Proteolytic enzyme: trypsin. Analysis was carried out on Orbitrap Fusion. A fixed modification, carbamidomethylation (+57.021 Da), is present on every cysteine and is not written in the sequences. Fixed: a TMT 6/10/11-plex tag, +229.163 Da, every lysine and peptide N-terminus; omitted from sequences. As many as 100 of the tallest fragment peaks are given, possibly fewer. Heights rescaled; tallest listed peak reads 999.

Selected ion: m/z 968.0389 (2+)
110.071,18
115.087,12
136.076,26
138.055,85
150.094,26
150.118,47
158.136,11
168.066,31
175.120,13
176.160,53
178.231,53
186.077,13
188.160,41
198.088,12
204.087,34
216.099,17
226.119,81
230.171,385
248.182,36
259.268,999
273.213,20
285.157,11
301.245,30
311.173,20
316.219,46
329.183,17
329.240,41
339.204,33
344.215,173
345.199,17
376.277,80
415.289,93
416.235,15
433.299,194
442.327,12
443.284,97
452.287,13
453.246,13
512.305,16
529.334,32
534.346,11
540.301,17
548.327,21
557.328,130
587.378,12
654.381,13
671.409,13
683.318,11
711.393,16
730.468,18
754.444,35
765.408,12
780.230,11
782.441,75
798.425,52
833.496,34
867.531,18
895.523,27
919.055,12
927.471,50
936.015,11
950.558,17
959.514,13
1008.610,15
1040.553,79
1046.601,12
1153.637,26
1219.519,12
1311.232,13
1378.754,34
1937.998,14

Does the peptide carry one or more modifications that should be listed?
The answer is no.

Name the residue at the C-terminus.
K = lysine.

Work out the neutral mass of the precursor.
1934.063 Da. Working: subtract the proton mass 1.00728 from the m/z, then multiply by 2.

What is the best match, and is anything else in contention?
  NVNPQIIESYDGK [fairly high, 90%]

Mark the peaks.
136.076  imm(Y)
230.171  tag ion
311.173  VNP internal
316.219  a1
339.204  PQI internal
344.215  b1
376.277  y1
415.289  a2
433.299  y2
443.284  b2
452.287  PQII internal
453.246  NPQI internal
529.334  a3
540.301  b3-NH3
548.327  y3
557.328  b3
654.381  b4
711.393  y4
754.444  a5
765.408  b5-NH3
782.441  b5
798.425  y5
867.531  a6
895.523  b6
927.471  y6
1008.610  b7
1040.553  y7
1153.637  y8
1378.754  y10

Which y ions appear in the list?
y1, y2, y3, y4, y5, y6, y7, y8 and y10.

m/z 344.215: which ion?
m/z 344.215, ion b1, the first residue (N), charge 1+.

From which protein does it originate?
Peptidase T (pepT, P55179), residues 90 to 102.

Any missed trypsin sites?
Missed cleavages: none.